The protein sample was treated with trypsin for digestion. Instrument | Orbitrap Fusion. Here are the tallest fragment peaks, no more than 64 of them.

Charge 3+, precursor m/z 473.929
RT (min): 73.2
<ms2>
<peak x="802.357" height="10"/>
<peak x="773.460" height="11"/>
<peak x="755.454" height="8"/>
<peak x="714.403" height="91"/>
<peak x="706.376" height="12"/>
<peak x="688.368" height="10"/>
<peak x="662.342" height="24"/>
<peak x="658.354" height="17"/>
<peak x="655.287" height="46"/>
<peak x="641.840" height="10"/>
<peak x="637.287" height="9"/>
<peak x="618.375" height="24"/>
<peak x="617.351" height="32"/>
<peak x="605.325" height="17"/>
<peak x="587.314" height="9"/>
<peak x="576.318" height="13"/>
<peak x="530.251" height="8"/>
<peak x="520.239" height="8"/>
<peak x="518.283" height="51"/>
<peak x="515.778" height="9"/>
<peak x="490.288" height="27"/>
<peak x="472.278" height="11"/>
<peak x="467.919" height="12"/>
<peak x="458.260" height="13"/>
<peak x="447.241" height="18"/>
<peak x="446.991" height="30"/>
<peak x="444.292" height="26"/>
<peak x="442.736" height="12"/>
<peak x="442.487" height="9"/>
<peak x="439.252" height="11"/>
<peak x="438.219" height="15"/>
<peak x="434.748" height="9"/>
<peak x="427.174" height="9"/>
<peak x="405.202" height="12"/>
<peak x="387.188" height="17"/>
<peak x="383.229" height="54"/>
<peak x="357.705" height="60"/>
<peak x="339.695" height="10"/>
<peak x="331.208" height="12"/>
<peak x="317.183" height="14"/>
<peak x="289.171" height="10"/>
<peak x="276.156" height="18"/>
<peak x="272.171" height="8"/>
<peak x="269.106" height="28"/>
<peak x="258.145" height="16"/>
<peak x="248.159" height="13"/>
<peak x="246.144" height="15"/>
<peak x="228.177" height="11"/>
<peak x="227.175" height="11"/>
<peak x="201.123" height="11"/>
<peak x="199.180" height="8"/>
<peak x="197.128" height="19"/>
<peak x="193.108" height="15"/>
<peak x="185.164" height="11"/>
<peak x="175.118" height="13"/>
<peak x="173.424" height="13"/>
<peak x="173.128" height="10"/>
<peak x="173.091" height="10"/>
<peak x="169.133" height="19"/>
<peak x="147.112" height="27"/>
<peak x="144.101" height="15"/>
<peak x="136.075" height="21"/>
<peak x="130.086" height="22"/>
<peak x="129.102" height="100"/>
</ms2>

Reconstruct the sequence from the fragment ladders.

The precursor sits at m/z 473.929 with charge 3+, so the neutral mass is 1418.765 Da.

From the C-terminus, the y series, with water plus one proton (19.018) as its origin:
y1 147.112: +128.094 = K
y2 276.156: +129.044 = E
y3 405.202: +129.046 = E
y4 518.283: +113.081 = L/I
y5 617.351: +99.068 = V
y6 714.403: +97.052 = P
From the final y ion to the full peptide (MH+): 705.37 = residues left unassigned

From the N-terminus, the b series, with one proton (1.007) as its origin:
b? 458.260: +457.253 = residues left unassigned
b? 605.325: +147.065 = F
b? 706.376: +101.051 = T

Result: [457.253]FTPVLEEK, incomplete where a mass is shown. L = Leu or Ile.

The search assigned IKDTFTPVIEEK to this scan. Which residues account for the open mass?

IKDT weighs 457.254, for the gap of 457.253.
Calculated mass 1418.766 Da; observed 1418.765 Da.

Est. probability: 0.99
Assigned peaks: [(129.102, "y1-H2O"), (130.086, "y1-NH3"), (147.112, "y1"), (258.145, "y2-H2O"), (276.156, "y2"), (357.705, "y6^2"), (387.188, "y3-H2O"), (405.202, "y3"), (439.252, "int PVIE"), (458.260, "b4"), (467.919, "prec-H2O^3"), (518.283, "y4"), (587.314, "b5-H2O"), (605.325, "b5"), (617.351, "y5"), (688.368, "b6-H2O"), (706.376, "b6"), (714.403, "y6")]